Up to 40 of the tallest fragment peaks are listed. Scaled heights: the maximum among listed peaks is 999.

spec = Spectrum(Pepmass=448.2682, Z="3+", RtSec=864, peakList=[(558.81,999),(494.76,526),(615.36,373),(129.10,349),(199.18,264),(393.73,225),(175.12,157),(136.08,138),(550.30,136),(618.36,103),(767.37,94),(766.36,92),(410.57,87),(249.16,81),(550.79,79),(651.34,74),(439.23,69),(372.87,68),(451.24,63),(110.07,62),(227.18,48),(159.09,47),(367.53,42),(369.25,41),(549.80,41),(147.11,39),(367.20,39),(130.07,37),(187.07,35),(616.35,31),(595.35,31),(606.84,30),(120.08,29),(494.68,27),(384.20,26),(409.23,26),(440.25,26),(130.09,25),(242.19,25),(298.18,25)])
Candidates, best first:
- LLKSDVNELRR, confident, 99%
Monoisotopic mass: 1341.7728 Da
Error: +7.4 ppm
Matched intensity: 61%
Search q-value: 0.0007
Protein match: Enoyl-CoA hydratase/isomerase family protein (C3Y92_15150, A0A4P6HMN6)
Residues: 224-234
Order not fixed by the main ion series: V6-R10
Fragment ions: y1 = 175.12, a2 = 199.18, b2 = 227.18, internal LK = 242.19, y6++ = 393.73, y7++ = 451.24, y8++ = 494.76, y9-H2O++ = 549.80, y9-NH3++ = 550.30, y9++ = 558.81, y10-NH3++ = 606.84, y10++ = 615.36

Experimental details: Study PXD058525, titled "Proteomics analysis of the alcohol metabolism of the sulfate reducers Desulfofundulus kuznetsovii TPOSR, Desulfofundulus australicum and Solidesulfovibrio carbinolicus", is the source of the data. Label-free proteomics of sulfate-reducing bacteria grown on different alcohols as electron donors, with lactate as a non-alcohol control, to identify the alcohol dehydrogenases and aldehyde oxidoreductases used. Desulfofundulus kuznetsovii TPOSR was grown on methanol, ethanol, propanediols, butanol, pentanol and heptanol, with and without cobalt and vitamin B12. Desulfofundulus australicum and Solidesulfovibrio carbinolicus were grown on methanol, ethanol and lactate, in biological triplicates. Peptides were generated by digestion with trypsin. Mass spectrometer Orbitrap Exploris 480, fragmentation HCD.